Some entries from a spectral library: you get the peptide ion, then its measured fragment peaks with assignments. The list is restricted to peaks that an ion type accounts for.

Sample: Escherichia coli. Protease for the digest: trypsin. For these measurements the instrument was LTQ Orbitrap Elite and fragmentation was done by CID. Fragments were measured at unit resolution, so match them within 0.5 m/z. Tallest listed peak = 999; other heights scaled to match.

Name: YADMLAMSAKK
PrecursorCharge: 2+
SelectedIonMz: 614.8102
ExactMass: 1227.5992
m_z: [206.9, 234.9, 275.1, 346.1, 350.0, 350.9, 433.2, 434.1, 440.3, 453.1, 463.0, 481.1, 497.7, 546.2, 564.2, 565.2, 566.2, 594.2, 595.2, 606.0, 635.2, 636.2, 665.2, 748.3, 749.3, 796.2, 879.4, 880.3, 994.4, 995.4, 1065.4, 1066.6]
intensity: [324, 239, 80, 70, 767, 125, 379, 82, 44, 74, 49, 99, 308, 42, 498, 125, 131, 188, 45, 121, 999, 294, 129, 689, 291, 55, 301, 117, 549, 254, 85, 36]
ann: ["a2", "b2", "y2", "y3", "b3", "b3 13C", "y4", "y4 13C", "y8++", "a4", "b4-H2O", "b4", "y9++", "y5-H2O", "y5", "y5 13C", "a5", "b5", "b5 13C", "p-H2O++", "y6", "y6 13C", "b6", "y7", "y7 13C", "b7", "y8", "y8 13C", "y9", "y9 13C", "y10", "y10 13C"]
Estimated probability: 0.99

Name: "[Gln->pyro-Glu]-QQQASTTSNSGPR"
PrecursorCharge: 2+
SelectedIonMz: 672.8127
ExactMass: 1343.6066
m_z: [240.0, 272.0, 329.2, 340.1, 368.1, 369.1, 411.2, 416.1, 439.1, 440.2, 508.2, 526.1, 617.3, 627.2, 710.2, 718.3, 819.3, 888.3, 906.3, 907.4, 977.5, 1016.4]
intensity: [94, 283, 372, 85, 849, 154, 78, 237, 999, 148, 232, 396, 484, 115, 276, 607, 562, 79, 587, 145, 156, 216]
ann: ["b2", "y2", "y3", "a3", "b3", "b3 13C", "a4", "y4", "b4", "b4 13C", "b5-H2O", "b5", "y6 or y12++", "b6", "b7-H2O", "y7", "y8", "y9-H2O", "y9", "y9 13C", "y10", "b10"]
Estimated probability: 0.99